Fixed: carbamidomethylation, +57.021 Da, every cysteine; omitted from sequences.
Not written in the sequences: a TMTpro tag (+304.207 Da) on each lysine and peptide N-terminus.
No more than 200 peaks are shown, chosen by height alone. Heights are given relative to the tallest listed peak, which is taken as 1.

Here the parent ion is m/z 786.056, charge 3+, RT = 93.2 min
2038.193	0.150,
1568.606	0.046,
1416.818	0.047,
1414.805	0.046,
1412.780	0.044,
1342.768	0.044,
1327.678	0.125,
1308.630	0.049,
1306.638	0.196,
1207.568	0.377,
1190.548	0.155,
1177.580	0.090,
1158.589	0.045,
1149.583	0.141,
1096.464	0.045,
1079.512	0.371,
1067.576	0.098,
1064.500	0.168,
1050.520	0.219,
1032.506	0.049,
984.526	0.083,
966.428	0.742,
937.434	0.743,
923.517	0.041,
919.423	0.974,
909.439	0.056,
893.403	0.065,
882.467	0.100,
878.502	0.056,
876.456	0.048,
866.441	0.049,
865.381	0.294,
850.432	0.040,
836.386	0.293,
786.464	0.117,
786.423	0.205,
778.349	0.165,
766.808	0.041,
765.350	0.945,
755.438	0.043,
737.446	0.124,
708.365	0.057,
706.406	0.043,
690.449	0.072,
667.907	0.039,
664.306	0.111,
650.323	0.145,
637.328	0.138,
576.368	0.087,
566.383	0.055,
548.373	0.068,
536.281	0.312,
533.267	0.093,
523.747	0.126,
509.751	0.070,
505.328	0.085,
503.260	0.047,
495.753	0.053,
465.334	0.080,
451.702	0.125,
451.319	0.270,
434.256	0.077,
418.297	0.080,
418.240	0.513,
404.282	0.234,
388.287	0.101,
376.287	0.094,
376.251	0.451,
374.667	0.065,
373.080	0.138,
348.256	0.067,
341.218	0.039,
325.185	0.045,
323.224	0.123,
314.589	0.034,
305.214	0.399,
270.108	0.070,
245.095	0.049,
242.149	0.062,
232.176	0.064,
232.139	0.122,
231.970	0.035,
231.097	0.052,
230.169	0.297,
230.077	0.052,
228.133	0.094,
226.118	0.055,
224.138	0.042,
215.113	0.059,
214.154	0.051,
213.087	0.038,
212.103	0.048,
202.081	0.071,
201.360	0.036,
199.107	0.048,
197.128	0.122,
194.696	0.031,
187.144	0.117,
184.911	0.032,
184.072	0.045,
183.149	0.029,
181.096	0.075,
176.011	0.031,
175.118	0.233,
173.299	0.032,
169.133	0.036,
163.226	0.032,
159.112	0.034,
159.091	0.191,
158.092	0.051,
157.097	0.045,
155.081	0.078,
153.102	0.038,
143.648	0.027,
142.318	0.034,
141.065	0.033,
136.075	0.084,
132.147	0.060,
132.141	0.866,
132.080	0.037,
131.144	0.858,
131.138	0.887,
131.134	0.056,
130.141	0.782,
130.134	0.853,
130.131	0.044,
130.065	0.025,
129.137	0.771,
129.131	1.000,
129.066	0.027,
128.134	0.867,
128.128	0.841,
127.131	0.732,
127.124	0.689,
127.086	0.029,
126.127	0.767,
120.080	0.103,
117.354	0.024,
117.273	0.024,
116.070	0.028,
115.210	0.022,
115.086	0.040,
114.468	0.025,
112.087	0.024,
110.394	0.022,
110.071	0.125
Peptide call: ACNDATLVQITSNMDSVGR, 99%
Mods: only the fixed ones | Monoisotopic mass: 2355.1483 Da | Intensity explained: 73% | Bond coverage: 17 of 18 | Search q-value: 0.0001 | Protein's organism: Mus musculus | Residues the ladder does not order: S16-V17
Fragment annotation: imm R-NH3 112.087 | tag reporter 126.127 | tag reporter 127.124 | tag reporter 127.131 | tag reporter 128.128 | tag reporter 128.134 | tag reporter 129.131 | tag reporter 129.137 | tag reporter 130.131 | tag reporter 130.134 | tag reporter 130.141 | tag reporter 131.134 | tag reporter 131.138 | tag reporter 131.144 | tag reporter 132.141 | tag reporter 132.147 | VG internal 157.097 | y1-NH3 158.092 | y1 175.118 | SN-H2O internal 184.072 | SN internal 202.081 | QI-CO internal 214.154 | y2-NH3 215.113 | VQ internal 228.133 | ND internal 230.077 | y2 232.139 | QI internal 242.149 | intact tag 305.214 | LVQ internal 341.218 | a1 348.256 | b1 376.251 | y4 418.240 | y5 533.267 | b2 536.281 | b3 650.323 | y6 664.306 | b4 765.350 | y7 778.349 | b5 836.386 | y8 865.381 | a6 909.439 | b6-H2O 919.423 | b6 937.434 | y9 966.428 | b7-H2O 1032.506 | b7 1050.520 | y10 1079.512 | b8 1149.583 | y11-NH3 1190.548 | y11 1207.568 | y12 1306.638

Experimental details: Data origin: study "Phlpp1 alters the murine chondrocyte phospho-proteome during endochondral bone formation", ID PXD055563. The origin of the sample is Mus musculus. Recorded for this sample: material: chondrocytes; extract: total protein (unenriched); fraction: 11. Protease for the digest: trypsin. MS used: Orbitrap Fusion Lumos.